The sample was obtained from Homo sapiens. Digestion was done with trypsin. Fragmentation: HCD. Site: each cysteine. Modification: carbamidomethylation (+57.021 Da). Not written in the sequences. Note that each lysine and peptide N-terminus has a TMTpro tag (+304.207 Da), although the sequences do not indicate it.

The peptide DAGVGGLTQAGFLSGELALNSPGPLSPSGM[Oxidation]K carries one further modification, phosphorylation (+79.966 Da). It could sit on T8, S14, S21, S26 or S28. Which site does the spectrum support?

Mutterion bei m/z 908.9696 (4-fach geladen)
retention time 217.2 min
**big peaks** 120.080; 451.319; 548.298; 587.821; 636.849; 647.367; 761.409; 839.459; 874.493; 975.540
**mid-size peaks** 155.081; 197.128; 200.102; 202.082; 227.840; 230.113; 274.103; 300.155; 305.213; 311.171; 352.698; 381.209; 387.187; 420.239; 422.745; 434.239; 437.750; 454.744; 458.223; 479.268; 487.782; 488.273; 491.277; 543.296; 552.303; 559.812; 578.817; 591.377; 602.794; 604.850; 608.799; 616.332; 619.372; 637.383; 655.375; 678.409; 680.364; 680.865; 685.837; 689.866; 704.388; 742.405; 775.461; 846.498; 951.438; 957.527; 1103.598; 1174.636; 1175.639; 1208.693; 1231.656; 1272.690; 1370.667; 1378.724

With the modification on S26 there is a fit to y4 at 742.405 and y5 at 839.459; with it on S28 there is not. Agreement with y8^2 at 608.799, y10^2 at 685.837 and y10 at 1370.667 is found for S26 but not for S21. Putting the modification on S26 matches y8^2 at 608.799, y10^2 at 685.837 and y10 at 1370.667; putting it on S14 does not. Site = S26; peptide = DAGVGGLTQAGFLSGELALNSPGPLS[Phospho]PSGM[Oxidation]K.

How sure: secure
Annotated peaks:
ion	m/z
y1	451.32
y3	655.38
y4	742.41
y5	839.46
y8^2	608.80
y10	1370.67
y10^2	685.84
b1	420.24
b2	491.28
b3	548.30
b4	647.37
b5	704.39
b6	761.41
b7	874.49
b8	975.54
b9	1103.60
b10	1174.64
b11	1231.66
b12	1378.72
y3-64	591.38
y4-64	678.41
y5-64	775.46
y6-98^2	454.74
y8-98^2	559.81
y9-98	1175.64
y10-98	1272.69
y10-98^2	636.85
y11-98^2	680.36
b8-18	957.53
a4	619.37
a7	846.50
internal-PG	155.08
internal-QA	200.10
internal-NS	202.08
internal-TQ	230.11
internal-SGE	274.10
internal-GEL	300.16
internal-LSGE	387.19
immonium F	120.08
cleaved tag	305.21
y11-98^2 iso1	680.87